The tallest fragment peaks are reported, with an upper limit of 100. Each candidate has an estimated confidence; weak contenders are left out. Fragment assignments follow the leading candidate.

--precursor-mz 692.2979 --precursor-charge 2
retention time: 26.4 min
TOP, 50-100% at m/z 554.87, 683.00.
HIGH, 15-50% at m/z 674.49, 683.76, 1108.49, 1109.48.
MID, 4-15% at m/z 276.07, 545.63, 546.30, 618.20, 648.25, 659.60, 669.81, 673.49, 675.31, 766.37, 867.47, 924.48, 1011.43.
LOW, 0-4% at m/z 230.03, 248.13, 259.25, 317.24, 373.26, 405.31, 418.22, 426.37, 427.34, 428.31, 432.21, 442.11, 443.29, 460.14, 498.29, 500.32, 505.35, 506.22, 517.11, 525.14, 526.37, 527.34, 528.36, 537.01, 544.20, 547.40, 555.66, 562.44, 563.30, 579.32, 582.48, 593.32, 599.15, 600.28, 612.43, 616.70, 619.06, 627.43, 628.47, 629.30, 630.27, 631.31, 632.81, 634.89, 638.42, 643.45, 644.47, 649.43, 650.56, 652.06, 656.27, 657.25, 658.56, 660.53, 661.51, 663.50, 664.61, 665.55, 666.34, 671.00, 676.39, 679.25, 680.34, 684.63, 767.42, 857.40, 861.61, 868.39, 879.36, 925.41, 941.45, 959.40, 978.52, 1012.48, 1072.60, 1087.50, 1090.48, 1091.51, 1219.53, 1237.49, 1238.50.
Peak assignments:
276.07  b2
460.14  b4
505.35  y5
517.11  b5
554.87  y11^2
618.20  b6
619.06  b6 iso1
679.25  y6
683.00  precursor-H2O^2
766.37  y7
767.42  y7 iso1
867.47  y8
868.39  y8 iso1
924.48  y9
925.41  y9 iso1
1011.43  y10
1012.48  y10 iso1
1090.48  y11-H2O
1108.49  y11
1109.48  y11 iso1
1237.49  b12
1238.50  b12 iso1
Ranked matches:
1. C[+57.0215]DPSGTSC[+71.0371]STGIK, 90%
Modified residues: carbamidomethylation on C1 and propionamide on C8
Calculated monoisotopic mass: 1382.5806 Da
Mass error: +0.5 ppm
Explained intensity: 56%
Bonds covered: 8 of 12
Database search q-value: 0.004

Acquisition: Source organism: Magallana gigas. Conditions of this sample: material: gill mitochondria; extract: phosphoprotein-enriched mitochondrial proteins. The digest was prepared with trypsin. Fragmentation type: CID. The fragment scans are low resolution (about ±0.5 m/z).